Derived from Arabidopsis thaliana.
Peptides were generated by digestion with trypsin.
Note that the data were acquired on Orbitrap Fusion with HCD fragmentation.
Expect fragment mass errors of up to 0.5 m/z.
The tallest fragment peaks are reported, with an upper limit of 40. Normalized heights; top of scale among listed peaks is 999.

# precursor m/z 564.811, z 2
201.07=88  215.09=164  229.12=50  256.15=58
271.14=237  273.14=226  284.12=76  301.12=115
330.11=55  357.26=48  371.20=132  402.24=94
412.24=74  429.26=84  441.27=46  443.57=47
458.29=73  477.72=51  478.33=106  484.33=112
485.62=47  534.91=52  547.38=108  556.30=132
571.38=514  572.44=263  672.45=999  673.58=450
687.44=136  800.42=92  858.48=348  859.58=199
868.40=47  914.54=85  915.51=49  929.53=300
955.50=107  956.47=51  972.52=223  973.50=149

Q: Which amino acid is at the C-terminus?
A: Valine (V)

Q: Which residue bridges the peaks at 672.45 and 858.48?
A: Between the peaks lies a gap of 186.03, matching tryptophan (W), for which the residue mass is 186.08.

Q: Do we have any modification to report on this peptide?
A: No modifications to list.

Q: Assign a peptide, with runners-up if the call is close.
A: GVNWTSIRPV
Estimated probability: 0.99
Runners-up: none in contention

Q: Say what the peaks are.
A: {"215.09": "y2+", "271.14": "b3+", "371.20": "y3+", "429.26": "a4+", "477.72": "y8-H2O++", "484.33": "y4+", "571.38": "y5+", "672.45": "y6+", "673.58": "y6+ M+1", "858.48": "y7+", "859.58": "y7+ M+1", "914.54": "b8+", "915.51": "b8+ M+1", "955.50": "y8-NH3+", "956.47": "y8-NH3+ M+1", "972.52": "y8+", "973.50": "y8+ M+1"}

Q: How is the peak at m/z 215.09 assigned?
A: The ion y2+ gives the peak at m/z 215.09; it corresponds to the last 2 residues (PV), charge 1+.

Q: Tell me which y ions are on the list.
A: y2, y3, y4, y5, y6, y7 and y8.